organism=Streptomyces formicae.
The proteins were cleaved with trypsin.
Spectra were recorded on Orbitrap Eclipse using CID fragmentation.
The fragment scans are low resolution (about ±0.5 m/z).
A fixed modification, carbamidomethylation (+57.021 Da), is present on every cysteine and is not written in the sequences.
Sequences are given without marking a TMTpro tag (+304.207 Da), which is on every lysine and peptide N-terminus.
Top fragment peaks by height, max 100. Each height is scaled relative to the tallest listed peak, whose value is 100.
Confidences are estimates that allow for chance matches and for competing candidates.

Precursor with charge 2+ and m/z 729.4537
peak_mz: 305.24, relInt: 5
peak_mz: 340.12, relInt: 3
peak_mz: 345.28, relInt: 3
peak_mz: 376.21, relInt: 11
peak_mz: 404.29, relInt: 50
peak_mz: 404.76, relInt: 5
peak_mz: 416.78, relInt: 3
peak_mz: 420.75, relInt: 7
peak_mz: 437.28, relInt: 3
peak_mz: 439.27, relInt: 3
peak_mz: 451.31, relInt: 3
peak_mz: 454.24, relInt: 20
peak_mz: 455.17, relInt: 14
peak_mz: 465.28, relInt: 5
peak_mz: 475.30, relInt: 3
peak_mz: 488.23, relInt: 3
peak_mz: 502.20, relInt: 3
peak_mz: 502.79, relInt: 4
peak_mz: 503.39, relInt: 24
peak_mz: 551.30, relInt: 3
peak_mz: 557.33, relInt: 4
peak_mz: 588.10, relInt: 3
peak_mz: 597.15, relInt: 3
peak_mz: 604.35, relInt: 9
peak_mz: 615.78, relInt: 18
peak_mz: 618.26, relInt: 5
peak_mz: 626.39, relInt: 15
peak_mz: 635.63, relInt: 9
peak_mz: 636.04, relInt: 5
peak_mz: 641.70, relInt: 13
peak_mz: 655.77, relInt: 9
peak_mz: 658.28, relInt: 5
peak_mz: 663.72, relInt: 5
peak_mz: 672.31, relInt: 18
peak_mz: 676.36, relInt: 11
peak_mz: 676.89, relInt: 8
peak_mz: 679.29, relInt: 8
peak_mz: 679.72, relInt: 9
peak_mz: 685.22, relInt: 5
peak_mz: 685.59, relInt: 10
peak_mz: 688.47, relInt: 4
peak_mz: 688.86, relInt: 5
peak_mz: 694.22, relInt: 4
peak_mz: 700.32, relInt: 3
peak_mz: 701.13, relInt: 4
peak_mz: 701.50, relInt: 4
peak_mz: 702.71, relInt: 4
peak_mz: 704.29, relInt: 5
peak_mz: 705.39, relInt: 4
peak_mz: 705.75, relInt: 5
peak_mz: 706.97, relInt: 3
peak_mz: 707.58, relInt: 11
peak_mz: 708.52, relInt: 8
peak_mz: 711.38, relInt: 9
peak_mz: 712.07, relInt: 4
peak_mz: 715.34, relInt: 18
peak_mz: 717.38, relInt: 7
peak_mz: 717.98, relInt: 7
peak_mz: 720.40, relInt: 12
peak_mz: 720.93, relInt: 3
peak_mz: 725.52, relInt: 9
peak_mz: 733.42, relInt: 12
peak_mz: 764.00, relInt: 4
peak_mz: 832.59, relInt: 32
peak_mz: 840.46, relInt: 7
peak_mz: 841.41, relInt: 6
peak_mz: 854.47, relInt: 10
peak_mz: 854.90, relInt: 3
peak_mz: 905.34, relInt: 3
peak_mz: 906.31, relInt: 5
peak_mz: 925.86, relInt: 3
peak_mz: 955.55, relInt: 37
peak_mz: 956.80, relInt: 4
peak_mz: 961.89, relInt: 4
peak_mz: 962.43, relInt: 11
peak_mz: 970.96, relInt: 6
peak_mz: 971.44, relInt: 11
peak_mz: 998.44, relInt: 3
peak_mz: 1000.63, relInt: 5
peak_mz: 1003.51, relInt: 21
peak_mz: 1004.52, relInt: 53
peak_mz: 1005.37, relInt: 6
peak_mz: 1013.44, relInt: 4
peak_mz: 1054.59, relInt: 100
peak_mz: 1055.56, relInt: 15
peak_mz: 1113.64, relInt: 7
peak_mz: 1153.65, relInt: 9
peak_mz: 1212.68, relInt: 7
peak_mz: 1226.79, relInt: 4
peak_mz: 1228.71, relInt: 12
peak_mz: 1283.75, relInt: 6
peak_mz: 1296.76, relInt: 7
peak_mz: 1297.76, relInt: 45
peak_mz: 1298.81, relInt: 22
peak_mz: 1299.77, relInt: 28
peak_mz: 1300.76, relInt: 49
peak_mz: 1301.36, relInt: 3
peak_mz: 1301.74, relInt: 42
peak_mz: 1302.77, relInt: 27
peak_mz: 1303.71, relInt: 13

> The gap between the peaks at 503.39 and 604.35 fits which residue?
Taking the difference yields 100.96, in agreement with threonine (T), residue mass 101.05.

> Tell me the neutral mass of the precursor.
Multiplying (m/z − 1.00728) by 2 gives a neutral mass of 1456.893 Da.

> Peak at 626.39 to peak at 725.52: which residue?
gap=99.13; residue=valine (V); residue mass=99.07

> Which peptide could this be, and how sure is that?
VVTEVPALVAR (99%)

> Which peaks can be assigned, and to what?
y10 1054.59 | b1 404.29 | y9 955.55 | b5 832.59 | b2 503.39 | b4-H2O 715.34 | y10 iso1 1055.56 | y6 626.39 | b4 733.42 | prec-H2O++ 720.40 | a1 376.21 | y8 854.47 | b3 604.35 | y7 725.52 | b9 1212.68 | b8 1113.64 | b10 1283.75 | b7 1000.63 | a2 475.30 | y3 345.28

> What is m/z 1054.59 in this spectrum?
The peak at m/z 1054.59 is y10: the last 10 residues (VTEVPALVAR), charge 1+.